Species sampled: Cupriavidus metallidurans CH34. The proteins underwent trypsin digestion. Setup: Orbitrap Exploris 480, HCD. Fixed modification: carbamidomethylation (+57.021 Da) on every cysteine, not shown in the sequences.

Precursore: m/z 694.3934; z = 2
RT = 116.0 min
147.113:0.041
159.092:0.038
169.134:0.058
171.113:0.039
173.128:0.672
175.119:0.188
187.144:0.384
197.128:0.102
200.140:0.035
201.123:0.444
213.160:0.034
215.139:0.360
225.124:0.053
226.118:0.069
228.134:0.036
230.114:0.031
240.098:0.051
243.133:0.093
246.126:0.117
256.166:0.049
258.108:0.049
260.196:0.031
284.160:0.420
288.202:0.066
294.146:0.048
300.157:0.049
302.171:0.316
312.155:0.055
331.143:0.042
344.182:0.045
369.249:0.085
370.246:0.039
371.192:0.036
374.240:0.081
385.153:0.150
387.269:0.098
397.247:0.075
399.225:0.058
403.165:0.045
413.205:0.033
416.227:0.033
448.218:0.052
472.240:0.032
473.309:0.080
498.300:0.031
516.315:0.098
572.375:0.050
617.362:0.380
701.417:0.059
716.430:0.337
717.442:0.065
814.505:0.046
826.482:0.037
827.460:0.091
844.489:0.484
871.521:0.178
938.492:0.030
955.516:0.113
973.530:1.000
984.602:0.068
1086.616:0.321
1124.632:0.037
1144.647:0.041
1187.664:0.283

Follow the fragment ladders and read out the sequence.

With m/z 694.3934 and charge 2+, the precursor has a neutral mass of 1386.772 Da.

The y series is read from the C-terminus and starts from water plus a proton (19.018):
y1 175.119: +156.101 = R
y2 288.202: +113.083 = L/I
y3 387.269: +99.067 = V
y4 516.315: +129.046 = E
y5 617.362: +101.047 = T
y6 716.430: +99.068 = V
y7 844.489: +128.059 = Q
y8 973.530: +129.041 = E
y9 1086.616: +113.086 = L/I
y10 1187.664: +101.048 = T
Step from the final y ion to the whole peptide (MH+): 200.12 = a gap, perhaps L/I + S, or T + V

b-ion ladder, read starting at the N-terminus, from a single proton (1.007):
b2 201.123: +200.116 = a gap, perhaps L/I + S, or T + V
b3 302.171: +101.048 = T

So far the sequence reads (200.116 Da)TLEQVTEVLR, with masses in place of the unread parts. Leu and Ile weigh the same, so both are written L.

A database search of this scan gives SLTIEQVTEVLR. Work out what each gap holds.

SL accounts for the 200.116 gap (calc. 200.116).
Calculated mass 1386.772 Da; observed 1386.772 Da.

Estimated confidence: 99%
Fragment matches: 173.128 is a2; 175.119 is y1; 187.144 is int(LT-CO); 197.128 is int(LT-H2O); 200.140 is int(QV-CO); 201.123 is b2; 213.160 is int(VL); 215.139 is int(LT); 225.124 is int(IE-H2O); 228.134 is int(QV); 230.114 is int(EQ-CO); 240.098 is int(EQ-H2O); 243.133 is int(IE); 258.108 is int(EQ); 284.160 is b3-H2O; 288.202 is y2; 302.171 is b3; 344.182 is int(TIE); 370.246 is y3-NH3; 371.192 is int(IEQ); 387.269 is y3; 397.247 is b4-H2O; 472.240 is int(TIEQ); 498.300 is y4-H2O; 516.315 is y4; 617.362 is y5; 716.430 is y6; 826.482 is y7-H2O; 827.460 is y7-NH3; 844.489 is y7; 955.516 is y8-H2O; 973.530 is y8; 1086.616 is y9; 1187.664 is y10